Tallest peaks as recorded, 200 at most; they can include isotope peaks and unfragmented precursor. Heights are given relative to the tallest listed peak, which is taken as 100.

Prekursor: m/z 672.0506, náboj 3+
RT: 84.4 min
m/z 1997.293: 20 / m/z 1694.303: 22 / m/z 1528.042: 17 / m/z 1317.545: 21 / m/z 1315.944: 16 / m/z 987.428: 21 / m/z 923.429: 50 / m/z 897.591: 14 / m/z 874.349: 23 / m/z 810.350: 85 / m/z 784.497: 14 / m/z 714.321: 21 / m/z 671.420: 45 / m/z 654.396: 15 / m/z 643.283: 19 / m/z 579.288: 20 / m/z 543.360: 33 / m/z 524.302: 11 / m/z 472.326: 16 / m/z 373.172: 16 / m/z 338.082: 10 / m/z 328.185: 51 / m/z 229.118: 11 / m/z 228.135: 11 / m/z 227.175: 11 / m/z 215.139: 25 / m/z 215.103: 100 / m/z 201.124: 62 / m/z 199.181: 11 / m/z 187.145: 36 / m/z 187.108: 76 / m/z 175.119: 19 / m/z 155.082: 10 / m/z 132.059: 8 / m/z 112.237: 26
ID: DLINYGGISPSLIQALLAR
How sure: strong, 90%
Modified residues: none | Calculated mass: 2013.1259 Da | Precursor error: +2.0 ppm | Intensity explained: 19% | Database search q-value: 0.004 | From protein: peptidoglycan glycosyltransferase (TPE_2231, S5ZWE5) | Residues: 80-98
Fragment annotation:
- y1, 175.119
- a2, 201.124
- b2, 229.118
- y4, 472.326
- y5, 543.360
- y6-NH3, 654.396
- y7, 784.497
- y8, 897.591

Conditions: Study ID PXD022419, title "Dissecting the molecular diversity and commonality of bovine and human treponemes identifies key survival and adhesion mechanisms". Sample conditions: organism: Treponema pedis; material: cell pellet. Enzymatic digestion was performed using trypsin. The instrument in this experiment was Q Exactive.